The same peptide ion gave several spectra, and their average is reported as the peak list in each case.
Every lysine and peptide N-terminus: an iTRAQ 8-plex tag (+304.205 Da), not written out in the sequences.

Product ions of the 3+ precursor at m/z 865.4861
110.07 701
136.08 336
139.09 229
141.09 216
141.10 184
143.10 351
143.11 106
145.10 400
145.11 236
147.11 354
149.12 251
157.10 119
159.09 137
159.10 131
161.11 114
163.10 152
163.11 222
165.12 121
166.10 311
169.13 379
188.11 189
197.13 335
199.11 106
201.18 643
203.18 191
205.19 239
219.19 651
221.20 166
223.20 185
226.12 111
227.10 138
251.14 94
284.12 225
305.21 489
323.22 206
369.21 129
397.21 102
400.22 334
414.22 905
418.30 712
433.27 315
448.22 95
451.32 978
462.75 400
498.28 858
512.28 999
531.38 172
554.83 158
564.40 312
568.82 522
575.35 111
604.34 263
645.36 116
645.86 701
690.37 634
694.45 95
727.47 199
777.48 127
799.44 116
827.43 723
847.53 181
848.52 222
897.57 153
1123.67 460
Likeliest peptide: QAADHPVIATYPEGLYLK (confidence 99%)
Elemental formula: C106[13C]14H188N28[15N]2O33; Calculated monoisotopic mass: 2593.4365 Da; Explained intensity: 53%; Protein's organism: Escherichia coli
Marked peaks:
110.07 701 imm(H)
136.08 336 imm(Y)
139.09 229 unknown
141.09 216 unknown
141.10 184 unknown
143.10 351 unknown
143.11 106 unknown
145.10 400 unknown
145.11 236 unknown
147.11 354 unknown
149.12 251 unknown
157.10 119 unknown
159.09 137 unknown
159.10 131 unknown
161.11 114 unknown
163.10 152 unknown
163.11 222 unknown
165.12 121 unknown
166.10 311 unknown
169.13 379 PV-CO internal
188.11 189 unknown
197.13 335 PV internal
199.11 106 PE-CO internal
201.18 643 unknown
203.18 191 unknown
205.19 239 unknown
219.19 651 unknown
221.20 166 unknown
223.20 185 unknown
226.12 111 unknown
227.10 138 PE internal
251.14 94 unknown
284.12 225 PEG internal
305.21 489 intact tag
323.22 206 unknown
369.21 129 unknown
397.21 102 PEGL internal
400.22 334 unknown
414.22 905 b5++
418.30 712 unknown
433.27 315 b1
448.22 95 unknown
451.32 978 y1
462.75 400 b6++
498.28 858 unknown
512.28 999 b7++
531.38 172 unknown
554.83 158 unknown
564.40 312 y2
568.82 522 b8++
575.35 111 b3
604.34 263 b9++
645.36 116 PVIATY internal
645.86 701 b10-H2O++
690.37 634 b4
694.45 95 unknown
727.47 199 y3
777.48 127 unknown
799.44 116 a5
827.43 723 b5
847.53 181 unknown
848.52 222 unknown
897.57 153 y5
1123.67 460 y7

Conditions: Taxon: Escherichia coli. Frag. method: HCD.